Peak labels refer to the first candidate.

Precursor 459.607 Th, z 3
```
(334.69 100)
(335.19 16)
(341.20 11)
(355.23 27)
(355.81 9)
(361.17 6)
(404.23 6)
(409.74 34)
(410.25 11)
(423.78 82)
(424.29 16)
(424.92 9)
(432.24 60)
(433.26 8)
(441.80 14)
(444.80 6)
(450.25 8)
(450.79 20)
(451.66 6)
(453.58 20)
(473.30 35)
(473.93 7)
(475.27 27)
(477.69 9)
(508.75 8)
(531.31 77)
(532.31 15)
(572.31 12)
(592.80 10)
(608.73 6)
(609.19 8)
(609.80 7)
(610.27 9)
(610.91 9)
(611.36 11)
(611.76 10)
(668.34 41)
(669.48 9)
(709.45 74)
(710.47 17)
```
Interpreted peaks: 334.69 = y6^2+ | 355.23 = b4^2+ | 361.17 = y3 | 404.23 = b1 | 423.78 = b5^2+ | 432.24 = y4 | 433.26 = y4 M+1 | 453.58 = prec-H2O^3+ | 473.30 = b6^2+ | 475.27 = b2 | 508.75 = b7^2+ | 531.31 = y5 | 532.31 = y5 M+1 | 572.31 = b3 | 592.80 = b9-H2O^2+ | 668.34 = y6 | 669.48 = y6 M+1 | 709.45 = b4 | 710.47 = b4 M+1
First choice: [TMTpro]-VAPHHVASVR [99%]
Chemical formula: C55[13C]7H102N18[15N]2O15
Source protein: Transcriptional regulator, MarR family (KY5_5522c, A0A291QFG2)
Protein positions: 116-125
Organism: Streptomyces formicae
Order not shown by the fragments: S8-R10

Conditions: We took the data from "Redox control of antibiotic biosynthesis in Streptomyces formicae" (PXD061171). Biological source: Streptomyces formicae. Recorded for this sample: material: whole-cell biomass; medium: SFM agar; time: 5 days growth. Proteolytic enzyme: trypsin. These are CID spectra acquired on Orbitrap Eclipse. Fragments were measured at unit resolution, so match them within 0.5 m/z.